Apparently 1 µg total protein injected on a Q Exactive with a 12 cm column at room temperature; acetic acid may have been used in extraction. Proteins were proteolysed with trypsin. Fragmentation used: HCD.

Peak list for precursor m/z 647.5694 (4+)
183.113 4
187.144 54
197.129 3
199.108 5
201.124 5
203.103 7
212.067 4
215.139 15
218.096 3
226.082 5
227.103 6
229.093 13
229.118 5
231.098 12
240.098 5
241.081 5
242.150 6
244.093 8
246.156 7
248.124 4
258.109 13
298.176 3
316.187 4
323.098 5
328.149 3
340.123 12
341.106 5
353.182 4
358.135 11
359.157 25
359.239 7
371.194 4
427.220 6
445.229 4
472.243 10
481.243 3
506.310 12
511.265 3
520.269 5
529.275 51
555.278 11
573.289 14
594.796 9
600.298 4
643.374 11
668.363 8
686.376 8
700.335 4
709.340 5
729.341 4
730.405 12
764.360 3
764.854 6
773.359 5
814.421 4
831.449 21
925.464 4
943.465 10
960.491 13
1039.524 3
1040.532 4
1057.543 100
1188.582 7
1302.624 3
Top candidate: TITEQIQEVENNMPETSHFLAR (very strong, 99%)
Molecular formula: C110H175N31O39S
Theoretical neutral mass: 2586.2384 Da
Precursor mass error: +3.9 ppm
Order not shown by the fragments: T1-I2, Q7-E8, E10-N11, A21-R22
Peaks accounted for: {"a2": 187.144, "b2-H2O": 197.129, "int(PE-CO)": 199.108, "int(EV-CO)": 201.124, "int(TE-CO)": 203.103, "b2": 215.139, "int(EN-H2O)": 226.082, "int(PE)": 227.103, "int(NN)": 229.093, "int(EV)": 229.118, "int(TE)": 231.098, "int(EQ-H2O)": 240.098, "int(QI)": 242.150, "int(EN)": 244.093, "y2": 246.156, "int(EQ)": 258.109, "b3-H2O": 298.176, "b3": 316.187, "int(PET)": 328.149, "int(ENN-H2O)": 340.123, "y9+++": 353.182, "int(ENN)": 358.135, "int(TEQ)": 359.157, "y3": 359.239, "int(EQI)": 371.194, "b4-H2O": 427.220, "b4": 445.229, "int(ITEQ)": 472.243, "y4": 506.310, "y9-H2O++": 520.269, "y9++": 529.275, "b5-H2O": 555.278, "b5": 573.289, "y10++": 594.796, "y5": 643.374, "b6-H2O": 668.363, "b6": 686.376, "y6": 730.405, "y13-H2O++": 764.360, "y13-NH3++": 764.854, "y13++": 773.359, "y7": 831.449, "b8-H2O": 925.464, "b8": 943.465, "y8": 960.491, "y9-H2O": 1039.524, "y9-H2O isotope": 1040.532, "y9": 1057.543, "y10": 1188.582, "y11": 1302.624}